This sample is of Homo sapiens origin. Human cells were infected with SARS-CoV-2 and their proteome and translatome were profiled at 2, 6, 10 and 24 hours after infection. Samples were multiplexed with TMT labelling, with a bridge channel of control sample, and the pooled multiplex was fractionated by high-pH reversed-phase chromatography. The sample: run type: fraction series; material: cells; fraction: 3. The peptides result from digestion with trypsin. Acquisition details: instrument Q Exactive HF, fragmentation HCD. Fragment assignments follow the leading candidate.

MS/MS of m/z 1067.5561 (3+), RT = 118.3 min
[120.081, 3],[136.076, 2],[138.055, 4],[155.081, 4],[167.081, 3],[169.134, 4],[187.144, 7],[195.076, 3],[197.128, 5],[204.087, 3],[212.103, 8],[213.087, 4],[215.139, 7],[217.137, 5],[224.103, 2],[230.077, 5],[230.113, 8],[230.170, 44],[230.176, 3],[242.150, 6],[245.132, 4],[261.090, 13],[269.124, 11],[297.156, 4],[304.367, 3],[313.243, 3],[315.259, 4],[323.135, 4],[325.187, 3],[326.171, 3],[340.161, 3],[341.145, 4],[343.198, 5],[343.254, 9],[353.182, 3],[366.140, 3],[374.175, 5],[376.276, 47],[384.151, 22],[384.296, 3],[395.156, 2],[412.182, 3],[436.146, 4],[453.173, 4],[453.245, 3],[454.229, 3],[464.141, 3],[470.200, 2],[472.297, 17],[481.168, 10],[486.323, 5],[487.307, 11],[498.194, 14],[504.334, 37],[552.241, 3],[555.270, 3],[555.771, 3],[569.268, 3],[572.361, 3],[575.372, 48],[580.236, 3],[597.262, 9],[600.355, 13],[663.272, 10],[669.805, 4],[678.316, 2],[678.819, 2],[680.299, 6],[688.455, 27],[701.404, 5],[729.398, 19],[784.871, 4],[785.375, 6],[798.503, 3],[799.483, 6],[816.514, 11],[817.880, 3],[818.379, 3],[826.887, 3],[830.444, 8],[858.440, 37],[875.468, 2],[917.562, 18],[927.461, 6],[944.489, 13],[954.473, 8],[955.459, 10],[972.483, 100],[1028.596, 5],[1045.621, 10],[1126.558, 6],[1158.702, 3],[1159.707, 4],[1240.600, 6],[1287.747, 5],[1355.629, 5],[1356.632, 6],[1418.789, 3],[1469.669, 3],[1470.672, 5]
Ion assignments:
155.081 → internal-PG
187.144 → internal-TI-CO
197.128 → internal-TI-H2O
212.103 → internal-NP
215.139 → internal-TI
217.137 → internal-IM-CO
230.077 → internal-ND
230.113 → internal-QT
230.170 → whole tag
242.150 → internal-LQ
245.132 → internal-IM
261.090 → internal-ME
269.124 → internal-NPG
315.259 → a1
323.135 → internal-ENP-H2O
325.187 → internal-LQT-H2O
341.145 → internal-ENP
343.198 → internal-LQT
343.254 → b1
374.175 → internal-IME
376.276 → y1
384.151 → internal-PGND
472.297 → b2
486.323 → y2-H2O
487.307 → y2-NH3
498.194 → internal-PGNDN
504.334 → y2
572.361 → a3
575.372 → y3
597.262 → internal-PGNDNV
600.355 → b3
688.455 → y4
701.404 → a4
729.398 → b4
799.483 → y5-NH3
816.514 → y5
830.444 → a5
858.440 → b5
917.562 → y6
944.489 → a6
954.473 → b6-H2O
955.459 → b6-NH3
972.483 → b6
1028.596 → y7-NH3
1045.621 → y7
1126.558 → b8
1158.702 → y8
1159.707 → y8 isotope
1240.600 → b9
1287.747 → y9
1355.629 → b10
1356.632 → b10 isotope
1418.789 → y10
1469.669 → b11
1470.672 → b11 isotope
Candidates, best first: {"[+229.1629]-LEQEENPGNDNVTIMELQTQLAQK[+229.1629]": "99%"}
PTMs: a TMT 6/10/11-plex tag on the N-terminus and a TMT 6/10/11-plex tag on K24; Molecular formula: C130[13C]8H228N34[15N]2O48S; Error: +0.9 ppm; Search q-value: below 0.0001; Protein: Golgin subfamily A member 4 (GOLGA4, Q13439); Protein positions: 2092-2115; Taxon: Homo sapiens; Precursor neutral mass: 3199.646 Da